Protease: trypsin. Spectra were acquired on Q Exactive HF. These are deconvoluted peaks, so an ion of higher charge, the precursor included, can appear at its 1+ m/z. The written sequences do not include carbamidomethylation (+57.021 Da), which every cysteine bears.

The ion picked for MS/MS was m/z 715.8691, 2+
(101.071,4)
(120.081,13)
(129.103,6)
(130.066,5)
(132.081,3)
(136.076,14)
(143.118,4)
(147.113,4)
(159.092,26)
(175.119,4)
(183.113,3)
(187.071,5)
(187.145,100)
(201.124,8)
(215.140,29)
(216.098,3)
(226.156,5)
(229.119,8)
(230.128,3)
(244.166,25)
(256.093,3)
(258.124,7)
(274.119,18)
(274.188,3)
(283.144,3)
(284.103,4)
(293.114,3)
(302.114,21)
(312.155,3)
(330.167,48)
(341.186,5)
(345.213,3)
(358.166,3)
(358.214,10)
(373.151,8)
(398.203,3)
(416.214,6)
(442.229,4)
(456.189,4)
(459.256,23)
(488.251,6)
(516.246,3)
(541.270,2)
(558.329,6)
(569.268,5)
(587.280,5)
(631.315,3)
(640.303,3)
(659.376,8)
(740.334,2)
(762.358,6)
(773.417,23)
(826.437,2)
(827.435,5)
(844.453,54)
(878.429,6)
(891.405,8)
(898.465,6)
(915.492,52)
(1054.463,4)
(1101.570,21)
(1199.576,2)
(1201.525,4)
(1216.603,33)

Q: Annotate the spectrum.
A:
| m/z | ion |
|---|---|
| 129.103 | y1-H2O |
| 147.113 | y1 |
| 159.092 | imm(W) |
| 183.113 | internal TV-H2O |
| 187.145 | a2 |
| 201.124 | internal TV |
| 215.140 | b2 |
| 216.098 | internal NT |
| 226.156 | y2-H2O |
| 229.119 | internal LD |
| 230.128 | internal WA-CO |
| 244.166 | y2 |
| 258.124 | internal WA |
| 274.119 | internal DW-CO |
| 302.114 | internal DW |
| 312.155 | b3-H2O |
| 330.167 | b3 |
| 341.186 | y3-NH3 |
| 358.214 | y3 |
| 373.151 | internal DWA |
| 416.214 | internal NTVT |
| 442.229 | y4-NH3 |
| 459.256 | y4 |
| 488.251 | a4 |
| 516.246 | b4 |
| 558.329 | y5 |
| 569.268 | b5-H2O |
| 587.280 | b5 |
| 659.376 | y6 |
| 773.417 | y7 |
| 826.437 | y8-H2O |
| 827.435 | y8-NH3 |
| 844.453 | y8 |
| 898.465 | y9-NH3 |
| 915.492 | y9 |
| 1101.570 | y10 |
| 1199.576 | y11-NH3 |
| 1216.603 | y11 |

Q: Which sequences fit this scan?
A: TLDWAANTVTNPK [high]

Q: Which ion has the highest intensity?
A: That peak, m/z 187.145, is a2: the first 2 residues (TL), charge 1+, minus CO.

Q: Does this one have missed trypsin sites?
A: Missed sites: 0.